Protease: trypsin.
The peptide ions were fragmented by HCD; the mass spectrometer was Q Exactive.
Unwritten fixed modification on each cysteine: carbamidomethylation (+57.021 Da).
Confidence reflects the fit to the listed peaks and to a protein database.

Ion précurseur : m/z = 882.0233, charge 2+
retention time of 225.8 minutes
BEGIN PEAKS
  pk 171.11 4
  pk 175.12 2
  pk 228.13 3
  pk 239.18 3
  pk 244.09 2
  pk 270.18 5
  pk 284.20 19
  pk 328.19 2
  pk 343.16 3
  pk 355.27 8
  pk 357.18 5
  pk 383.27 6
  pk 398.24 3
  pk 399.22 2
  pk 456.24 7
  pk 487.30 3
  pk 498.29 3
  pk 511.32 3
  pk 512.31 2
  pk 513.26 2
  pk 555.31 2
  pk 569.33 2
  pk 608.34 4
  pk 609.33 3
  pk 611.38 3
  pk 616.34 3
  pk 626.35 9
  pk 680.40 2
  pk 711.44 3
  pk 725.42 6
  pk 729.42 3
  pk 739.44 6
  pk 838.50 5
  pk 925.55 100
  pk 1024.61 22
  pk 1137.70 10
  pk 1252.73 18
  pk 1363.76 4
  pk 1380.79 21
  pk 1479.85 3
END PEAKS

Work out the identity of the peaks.
171.11 = b2; 175.12 = y1; 228.13 = internal VQ; 244.09 = internal QD; 270.18 = internal GLV; 284.20 = b3; 328.19 = internal DLV; 343.16 = internal VQD; 355.27 = a4; 357.18 = internal QDL; 383.27 = b4; 398.24 = internal GLVQ; 456.24 = internal LVQD; 487.30 = y4; 511.32 = b5; 608.34 = b6-H2O; 609.33 = b6-NH3; 616.34 = y5; 626.35 = b6; 680.40 = internal PVLEQI; 711.44 = a7; 729.42 = y6; 739.44 = b7; 838.50 = b8; 925.55 = y8; 1024.61 = y9; 1137.70 = y10; 1252.73 = y11; 1363.76 = y12-NH3; 1380.79 = y12; 1479.85 = y13

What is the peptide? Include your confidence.
IGLVQDLVPVLEQIAR
Reliability: confident, 99%
Could also be: none found